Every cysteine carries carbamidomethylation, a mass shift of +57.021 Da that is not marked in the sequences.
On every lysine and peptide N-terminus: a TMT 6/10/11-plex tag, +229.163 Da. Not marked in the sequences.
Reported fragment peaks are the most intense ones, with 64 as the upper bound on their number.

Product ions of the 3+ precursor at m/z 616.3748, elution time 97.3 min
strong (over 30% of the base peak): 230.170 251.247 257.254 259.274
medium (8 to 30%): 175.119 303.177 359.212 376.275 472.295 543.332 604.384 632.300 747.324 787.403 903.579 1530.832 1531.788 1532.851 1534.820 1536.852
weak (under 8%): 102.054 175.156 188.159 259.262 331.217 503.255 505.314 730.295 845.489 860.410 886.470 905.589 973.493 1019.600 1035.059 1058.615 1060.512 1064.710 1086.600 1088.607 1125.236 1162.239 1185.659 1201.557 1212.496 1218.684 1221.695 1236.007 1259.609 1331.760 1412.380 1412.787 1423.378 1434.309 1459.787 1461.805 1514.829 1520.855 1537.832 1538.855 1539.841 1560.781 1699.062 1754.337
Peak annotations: 230.170: whole tag; 787.403: b5; 359.212: b1; 604.384: y3; 376.275: y1; 472.295: b2; 543.332: b3; 331.217: a1; 886.470: b6; 505.314: y2; 102.054: immonium E
Proposed peptide: EIAEDVKVEK
Confidence: fairly high, 90%
PTMs: only the fixed ones | Calculated monoisotopic mass: 1846.1020 Da
Likely also present: KAQSLIDEAEQR, 3+, precursor 616.02. Ions: 175.119: y1; 303.177: y2; 503.255: y4; 632.300: y5; 747.324: y6; 860.410: y7; 973.493: y8

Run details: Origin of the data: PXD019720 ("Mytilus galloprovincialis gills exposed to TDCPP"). Taxon: Mytilus galloprovincialis. Sample details: run type: fraction series; material: gills; mixed conditions: control, solvent control (acetone) and TDCPP 10 µg/L at 7 and 28 days; extract: high pH reversed-phase peptide fraction; fraction: fraction 3. The digesting enzyme was trypsin. Acquired on LTQ Orbitrap Elite.